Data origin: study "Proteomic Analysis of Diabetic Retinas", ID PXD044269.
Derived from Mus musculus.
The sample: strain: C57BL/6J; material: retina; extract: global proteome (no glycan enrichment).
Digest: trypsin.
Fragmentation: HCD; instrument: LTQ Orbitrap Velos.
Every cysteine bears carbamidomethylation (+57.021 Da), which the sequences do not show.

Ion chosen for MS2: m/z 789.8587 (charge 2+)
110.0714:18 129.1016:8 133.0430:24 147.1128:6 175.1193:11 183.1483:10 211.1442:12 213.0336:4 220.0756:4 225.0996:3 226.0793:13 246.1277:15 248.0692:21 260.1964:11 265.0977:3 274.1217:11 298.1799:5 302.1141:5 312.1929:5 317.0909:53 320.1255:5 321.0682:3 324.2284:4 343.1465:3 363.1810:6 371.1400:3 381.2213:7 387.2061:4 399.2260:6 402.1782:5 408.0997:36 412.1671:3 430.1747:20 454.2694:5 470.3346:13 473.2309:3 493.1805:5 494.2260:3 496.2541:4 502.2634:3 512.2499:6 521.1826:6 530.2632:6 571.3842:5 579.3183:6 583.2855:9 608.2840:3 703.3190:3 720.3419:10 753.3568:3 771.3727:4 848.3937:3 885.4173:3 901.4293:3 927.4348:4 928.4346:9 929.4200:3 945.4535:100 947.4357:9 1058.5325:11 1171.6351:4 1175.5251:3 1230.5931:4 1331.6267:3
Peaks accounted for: 945.4535 (y8); 408.0997 (b3); 133.0430 (imm(C(cam))); 248.0692 (b2); 110.0714 (imm(H)); 246.1277 (int. CL-CO); 211.1442 (int. IP); 274.1217 (int. CL); 175.1193 (y1); 1058.5325 (y9); 183.1483 (int. IP-CO); 720.3419 (y6); 928.4346 (y8-NH3); 583.2855 (y5); 521.1826 (b4); 496.2541 (y4); 927.4348 (y8-H2O); 1171.6351 (y10); 324.2284 (int. LIP); 387.2061 (int. CLI); 220.0756 (a2); 703.3190 (y6-NH3); 1331.6267 (y11); 848.3937 (y7); 473.2309 (y8 2+); 321.0682 (int. CC); 225.0996 (int. HS)
Peptide call: SCCLIPQHSGTYR (secure)
PTMs: only the fixed ones
Elemental formula: C65H103N21O21S2
Cleavages seen: 9 of 12
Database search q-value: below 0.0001
Source protein: Gamma-crystallin B (Crygb, P04344)
Residues: 78-90
Observed mass: 1577.703 Da
Order not fixed by the main ion series: S1-C2, G10-Y12